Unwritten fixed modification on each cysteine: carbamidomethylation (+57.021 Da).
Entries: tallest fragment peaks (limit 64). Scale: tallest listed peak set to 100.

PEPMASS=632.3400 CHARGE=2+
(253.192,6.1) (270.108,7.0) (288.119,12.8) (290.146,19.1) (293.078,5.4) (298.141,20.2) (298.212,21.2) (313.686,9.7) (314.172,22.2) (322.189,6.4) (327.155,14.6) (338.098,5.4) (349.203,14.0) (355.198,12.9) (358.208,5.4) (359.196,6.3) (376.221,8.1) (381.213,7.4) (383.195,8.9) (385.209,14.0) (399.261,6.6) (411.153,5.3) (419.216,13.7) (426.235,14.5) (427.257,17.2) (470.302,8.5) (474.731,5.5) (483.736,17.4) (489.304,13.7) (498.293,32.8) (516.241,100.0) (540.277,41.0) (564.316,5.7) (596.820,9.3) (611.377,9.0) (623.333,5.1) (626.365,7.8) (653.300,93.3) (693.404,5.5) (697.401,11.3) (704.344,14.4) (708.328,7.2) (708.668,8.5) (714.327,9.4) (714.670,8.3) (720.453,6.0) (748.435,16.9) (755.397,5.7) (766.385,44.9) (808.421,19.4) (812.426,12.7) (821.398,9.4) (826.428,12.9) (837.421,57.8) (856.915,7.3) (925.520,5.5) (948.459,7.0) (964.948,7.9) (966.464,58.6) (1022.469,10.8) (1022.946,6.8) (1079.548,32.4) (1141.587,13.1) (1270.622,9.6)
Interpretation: ALLEAIHPEDR
Confidence: firm, 99%
Modifications: none; Molecular formula: C55H90N16O18; Theoretical neutral mass: 1262.6619 Da; Mass error: +2.8 ppm; Explained intensity: 63%; Backbone bonds with an ion: 8 of 10; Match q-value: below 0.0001; Protein match: histidine kinase (MXAN_0612, Q1DEP3); Stretches of unproven order: P8-E9, D10-R11
Interpreted peaks: [(290.146, "y2"), (516.241, "y4"), (653.300, "y5"), (327.155, "y5 2+"), (766.385, "y6"), (837.421, "y7"), (419.216, "y7 2+"), (966.464, "y8"), (483.736, "y8 2+"), (1079.548, "y9"), (540.277, "y9 2+"), (596.820, "y10 2+"), (298.212, "b3"), (427.257, "b4"), (498.293, "b5"), (611.377, "b6"), (748.435, "b7"), (948.459, "y8-H2O"), (474.731, "y8-H2O 2+"), (399.261, "a4"), (623.333, "prec-H2O 2+"), (314.172, "internal LEA"), (322.189, "internal AIH")]

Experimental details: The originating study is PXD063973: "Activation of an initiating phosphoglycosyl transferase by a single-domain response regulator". This one is from Myxococcus xanthus DK 1622. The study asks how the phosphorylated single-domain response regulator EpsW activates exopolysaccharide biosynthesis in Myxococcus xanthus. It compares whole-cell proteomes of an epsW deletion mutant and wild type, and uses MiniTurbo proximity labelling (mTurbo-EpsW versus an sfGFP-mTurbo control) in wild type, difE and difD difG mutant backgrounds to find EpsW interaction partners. Enzymatic digestion was performed using trypsin. Recorded with HCD fragmentation (instrument: Orbitrap Exploris 480).